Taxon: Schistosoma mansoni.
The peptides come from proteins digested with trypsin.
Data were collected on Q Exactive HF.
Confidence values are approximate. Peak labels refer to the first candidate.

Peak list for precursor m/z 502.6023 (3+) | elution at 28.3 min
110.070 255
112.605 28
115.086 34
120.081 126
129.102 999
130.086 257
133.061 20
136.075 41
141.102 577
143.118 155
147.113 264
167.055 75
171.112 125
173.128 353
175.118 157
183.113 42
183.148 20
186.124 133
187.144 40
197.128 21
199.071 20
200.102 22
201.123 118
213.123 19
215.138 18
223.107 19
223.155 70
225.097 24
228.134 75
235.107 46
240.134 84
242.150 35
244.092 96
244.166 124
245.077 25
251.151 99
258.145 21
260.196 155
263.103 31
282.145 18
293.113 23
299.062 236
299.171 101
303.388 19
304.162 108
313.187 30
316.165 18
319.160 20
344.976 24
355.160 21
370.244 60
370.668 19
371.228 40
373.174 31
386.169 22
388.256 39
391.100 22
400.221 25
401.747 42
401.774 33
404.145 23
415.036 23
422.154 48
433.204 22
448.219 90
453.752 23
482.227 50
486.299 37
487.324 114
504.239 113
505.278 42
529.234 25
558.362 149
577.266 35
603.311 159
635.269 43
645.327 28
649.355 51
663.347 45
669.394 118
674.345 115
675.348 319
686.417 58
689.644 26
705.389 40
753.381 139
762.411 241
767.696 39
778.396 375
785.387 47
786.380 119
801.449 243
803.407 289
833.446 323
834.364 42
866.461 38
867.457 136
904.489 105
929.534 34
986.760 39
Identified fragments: [(147.113, "y1"), (260.196, "y2"), (388.256, "y3"), (487.324, "y4"), (244.166, "y4²⁺"), (558.362, "y5"), (686.417, "y6"), (801.449, "y7"), (929.534, "y8"), (186.124, "b1"), (448.219, "b3"), (577.266, "b4"), (129.102, "y1-H2O"), (130.086, "y1-NH3"), (370.244, "y3-H2O"), (371.228, "y3-NH3"), (669.394, "y6-NH3"), (316.165, "b2-NH3"), (299.171, "internal QAV"), (355.160, "internal DEK-H2O"), (373.174, "internal DEK"), (120.081, "imm(F)")]
Interpretation: [+57.0215]-KFDEKDQAVQLK
Reliability: 85%
Next best: nothing close
Elemental formula: C66H108N18O22 | Precursor error: -2.3 ppm | Matched intensity: 33% | Bonds covered: 10 of 11 | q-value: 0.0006 | Protein match: Sm 20.8 (Sm 20.8, P91804) | Observed mass: 1504.785 Da | Residues the ladder does not order: F2-D3